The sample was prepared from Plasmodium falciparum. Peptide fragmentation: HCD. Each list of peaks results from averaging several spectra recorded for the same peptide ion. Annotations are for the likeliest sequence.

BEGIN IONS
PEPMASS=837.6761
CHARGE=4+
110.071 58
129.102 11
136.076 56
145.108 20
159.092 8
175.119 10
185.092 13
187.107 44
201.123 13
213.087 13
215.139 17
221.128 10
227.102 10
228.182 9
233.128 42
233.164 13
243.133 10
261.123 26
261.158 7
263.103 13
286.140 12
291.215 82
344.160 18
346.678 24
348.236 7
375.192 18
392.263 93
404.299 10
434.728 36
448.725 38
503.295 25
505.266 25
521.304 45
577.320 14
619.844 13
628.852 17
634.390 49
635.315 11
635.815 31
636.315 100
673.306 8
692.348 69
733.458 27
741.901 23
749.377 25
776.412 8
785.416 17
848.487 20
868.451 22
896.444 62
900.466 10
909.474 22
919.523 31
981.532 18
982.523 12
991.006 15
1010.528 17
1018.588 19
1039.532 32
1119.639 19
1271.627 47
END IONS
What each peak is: y2 at 392.263, y1 at 291.215, imm H at 110.071, imm Y at 136.076, y4 at 634.390, y3 at 521.304, internal PY-CO at 233.128, y17(2+) at 1039.532, b9(2+) at 635.815, y7 at 919.523, y5 at 733.458, internal PY at 261.123, y3-H2O at 503.295, y12(2+) at 741.901, y15(2+) at 909.474, cleaved tag at 145.108, y6 at 848.487, y8 at 1018.588, y9 at 1119.639, y13(2+) at 785.416, internal LE-CO at 215.139, y10(2+) at 628.852, y16(2+) at 991.006, b3 at 577.320, internal FD at 263.103, internal SP at 185.092, y10-H2O(2+) at 619.844, internal TV at 201.123, internal DP at 213.087, internal VAD at 286.140, internal PEHTVA at 635.315, internal PE at 227.102, y15-H2O(2+) at 900.466, internal LE at 243.133, y13-H2O(2+) at 776.412, y3(2+) at 261.158
Sequence: [+144.1021]-RFENGFIFDPYTFSPEHTVADVLETK[+144.1021]
Certainty: firm
Next best: none
Elemental formula: C150[13C]6H227N35[15N]2O45
Matched intensity: 58%